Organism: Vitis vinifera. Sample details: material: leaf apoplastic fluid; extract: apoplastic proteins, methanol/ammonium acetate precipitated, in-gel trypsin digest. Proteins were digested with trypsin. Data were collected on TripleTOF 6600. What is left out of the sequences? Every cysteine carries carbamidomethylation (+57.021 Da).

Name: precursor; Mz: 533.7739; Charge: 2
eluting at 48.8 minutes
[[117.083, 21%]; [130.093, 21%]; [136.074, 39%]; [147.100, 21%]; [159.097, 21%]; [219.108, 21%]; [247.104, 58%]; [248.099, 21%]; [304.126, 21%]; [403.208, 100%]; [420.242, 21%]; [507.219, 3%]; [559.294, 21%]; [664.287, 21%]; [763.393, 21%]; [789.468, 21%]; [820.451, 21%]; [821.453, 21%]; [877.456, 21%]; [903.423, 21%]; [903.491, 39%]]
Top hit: [Delta:H(2)C(2)]-YGGVMLWSK
Match confidence: 0.85
Mods: an acetaldehyde adduct on the N-terminus
Bonds covered: 4 of 8
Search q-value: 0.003
Measured neutral mass: 1065.533 Da
Residues the ladder does not order: M5-K9
Assignments:
- immonium Y, 136.074
- a(2), 219.108
- b(2), 247.104
- b(3), 304.126
- b(4), 403.208
- y(6), 763.393
- y(7), 820.451
- y(7) iso1, 821.453
- y(8), 877.456